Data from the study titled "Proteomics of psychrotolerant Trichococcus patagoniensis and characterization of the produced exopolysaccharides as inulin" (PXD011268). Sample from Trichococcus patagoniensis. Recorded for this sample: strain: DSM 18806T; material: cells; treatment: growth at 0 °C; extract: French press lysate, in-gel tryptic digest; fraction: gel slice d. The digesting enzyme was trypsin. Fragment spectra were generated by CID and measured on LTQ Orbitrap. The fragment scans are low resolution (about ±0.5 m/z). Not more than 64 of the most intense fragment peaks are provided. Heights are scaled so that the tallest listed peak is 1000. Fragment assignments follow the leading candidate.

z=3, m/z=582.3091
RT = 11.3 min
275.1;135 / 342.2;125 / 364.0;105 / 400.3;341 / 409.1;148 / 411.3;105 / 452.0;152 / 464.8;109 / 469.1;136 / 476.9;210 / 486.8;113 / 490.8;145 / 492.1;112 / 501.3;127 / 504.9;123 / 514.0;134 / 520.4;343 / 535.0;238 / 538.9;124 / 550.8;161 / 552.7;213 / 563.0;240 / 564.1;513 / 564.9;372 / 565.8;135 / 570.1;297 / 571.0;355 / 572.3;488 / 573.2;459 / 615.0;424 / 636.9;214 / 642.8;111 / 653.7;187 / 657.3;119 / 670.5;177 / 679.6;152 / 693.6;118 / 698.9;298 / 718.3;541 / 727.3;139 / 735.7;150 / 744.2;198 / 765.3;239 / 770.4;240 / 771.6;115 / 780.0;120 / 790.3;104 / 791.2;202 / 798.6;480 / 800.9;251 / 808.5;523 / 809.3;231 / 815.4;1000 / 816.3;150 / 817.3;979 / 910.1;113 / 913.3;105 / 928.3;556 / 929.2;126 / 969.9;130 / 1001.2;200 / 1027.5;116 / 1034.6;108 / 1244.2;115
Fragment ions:
275.1 → y2 +KK
615.0 → y5 +NPE
744.2 → y6 +E
815.4 → y7 +A
928.3 → y8 +I
464.8 → y8^2
1027.5 → y9 +V
642.8 → y11^2 +EQ
693.6 → y12^2 +T
800.9 → y14^2 +SK
718.3 → b7
817.3 → b8 +V
409.1 → b8^2
735.7 → b14^2
400.3 → b8-H2O^2
492.1 → b10-H2O^2
501.3 → y4 or b10^2
816.3 → y7 13C
929.2 → y8 13C
Candidates, best first:
1) SGSKTEQVIAENPEKK: 99%
Monoisotopic mass: 1743.9003 Da
Error: +3.0 ppm
Explained intensity: 37%
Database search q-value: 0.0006
Protein: 6-phosphogluconate dehydrogenase, decarboxylating (C8U37_10721, A0A2T5ILF1)
Residues: 35-50
Protein's organism: Trichococcus patagoniensis
Neutral mass: 1743.905 Da